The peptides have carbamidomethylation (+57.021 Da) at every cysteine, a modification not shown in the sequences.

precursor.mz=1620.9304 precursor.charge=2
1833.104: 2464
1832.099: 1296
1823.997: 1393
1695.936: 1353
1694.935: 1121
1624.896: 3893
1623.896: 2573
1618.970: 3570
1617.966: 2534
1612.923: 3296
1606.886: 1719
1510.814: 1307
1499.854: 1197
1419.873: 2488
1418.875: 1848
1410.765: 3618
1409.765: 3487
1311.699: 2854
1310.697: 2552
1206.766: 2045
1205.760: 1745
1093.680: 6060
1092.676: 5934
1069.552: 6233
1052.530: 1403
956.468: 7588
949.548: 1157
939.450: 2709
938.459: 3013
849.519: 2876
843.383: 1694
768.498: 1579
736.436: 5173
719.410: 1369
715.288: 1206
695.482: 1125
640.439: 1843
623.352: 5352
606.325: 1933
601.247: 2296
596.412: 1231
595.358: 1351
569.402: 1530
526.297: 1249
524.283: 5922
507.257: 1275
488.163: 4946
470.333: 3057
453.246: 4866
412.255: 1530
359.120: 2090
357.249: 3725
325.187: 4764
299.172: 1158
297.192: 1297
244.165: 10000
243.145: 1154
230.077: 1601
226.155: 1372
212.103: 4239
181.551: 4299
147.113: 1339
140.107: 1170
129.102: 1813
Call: NDEELNKLLGK(prop)VTIAQGGVLPNIQAVLLPK (prob. 90%)
Modifications: propionylation on K11 | Precursor error: -0.9 ppm | Share of listed intensity explained: 81% | Neutral mass: 3239.846 Da
Peak annotations:
147.113 → y1
244.165 → y2
357.249 → y3
470.333 → y4
569.402 → y5
640.439 → y6
768.498 → y7
1092.676 → y10
1205.760 → y11
1418.875 → y14
1617.966 → y16
1832.099 → y18
230.077 → b2
359.120 → b3
488.163 → b4
601.247 → b5
715.288 → b6
843.383 → b7
956.468 → b8
1069.552 → b9
1310.697 → b11
1409.765 → b12
1510.814 → b13
1623.896 → b14
1694.935 → b15
129.102 → y1-H2O
226.155 → y2-H2O
938.459 → b8-H2O
939.450 → b8-NH3
1052.530 → b9-NH3
212.103 → int PN
243.145 → int NK
299.172 → int QAV
325.187 → int LPN
412.255 → int IQAV
453.246 → int PNIQ
524.283 → int PNIQA
623.352 → int PNIQAV
1093.680 → y10 isotope
1206.766 → y11 isotope
1311.699 → b11 isotope
1410.765 → b12 isotope
1419.873 → y14 isotope
1618.970 → y16 isotope
1624.896 → b14 isotope
1695.936 → b15 isotope
1833.104 → y18 isotope

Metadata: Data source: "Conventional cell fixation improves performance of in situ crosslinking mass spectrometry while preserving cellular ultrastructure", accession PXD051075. Species in the dataset: Escherichia coli and Homo sapiens. The sample: strain: A549; material: cells; treatment: no fixation; dose: 1 mM labeling reagent; time: 30 min labeling; medium: Ham's F-12K with 10% FBS. The proteins underwent trypsin digestion. These are HCD spectra acquired on Orbitrap Eclipse.